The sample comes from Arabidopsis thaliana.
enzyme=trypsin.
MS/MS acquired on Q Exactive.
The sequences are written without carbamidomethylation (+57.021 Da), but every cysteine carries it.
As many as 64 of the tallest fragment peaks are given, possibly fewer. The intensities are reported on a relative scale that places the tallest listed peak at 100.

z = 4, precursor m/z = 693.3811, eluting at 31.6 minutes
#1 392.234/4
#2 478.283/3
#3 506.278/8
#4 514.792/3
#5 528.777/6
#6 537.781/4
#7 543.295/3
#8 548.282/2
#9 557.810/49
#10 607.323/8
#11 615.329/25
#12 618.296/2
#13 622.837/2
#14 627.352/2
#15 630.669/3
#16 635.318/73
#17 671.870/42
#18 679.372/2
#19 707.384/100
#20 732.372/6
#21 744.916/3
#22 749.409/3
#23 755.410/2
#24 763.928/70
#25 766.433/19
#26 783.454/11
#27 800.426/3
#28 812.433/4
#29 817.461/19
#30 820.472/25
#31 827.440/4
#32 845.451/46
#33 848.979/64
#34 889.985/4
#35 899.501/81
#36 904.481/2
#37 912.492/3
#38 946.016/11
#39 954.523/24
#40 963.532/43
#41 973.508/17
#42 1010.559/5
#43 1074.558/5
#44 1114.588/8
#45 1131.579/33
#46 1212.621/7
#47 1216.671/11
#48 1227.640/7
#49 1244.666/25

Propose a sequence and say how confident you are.
RSVYEPLQTGLIAIDSMIPIGRGQR
ID confidence: 99%

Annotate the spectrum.
392.234 is y7 2+ | 506.278 is b4 | 528.777 is b9-H2O 2+ | 537.781 is b9 2+ | 557.810 is y10 2+ | 607.323 is a5 | 615.329 is y11 2+ | 618.296 is b5-NH3 | 622.837 is b11 2+ | 635.318 is b5 | 671.870 is y12 2+ | 679.372 is b12 2+ | 707.384 is y13 2+ | 732.372 is b6 | 755.410 is y14-NH3 2+ | 763.928 is y14 2+ | 766.433 is y7-NH3 | 783.454 is y7 | 817.461 is a7 | 820.472 is y15 2+ | 827.440 is b7-H2O | 845.451 is b7 | 848.979 is y16 2+ | 899.501 is y17 2+ | 954.523 is y18-H2O 2+ | 963.532 is y18 2+ | 973.508 is b8 | 1010.559 is y9-NH3 | 1074.558 is b9 | 1131.579 is b10 | 1212.621 is y11-NH3 | 1216.671 is a11 | 1227.640 is b11-NH3 | 1244.666 is b11

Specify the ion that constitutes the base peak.
You are looking at y13 2+ at m/z 707.384, which corresponds to the last 13 residues (AIDSMIPIGRGQR), charge 2+.

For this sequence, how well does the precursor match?
The deviation from the calculated m/z of 693.3813 is -0.2 ppm.

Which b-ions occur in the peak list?
b4, b5, b6, b7, b8, b9, b10, b11 and b12.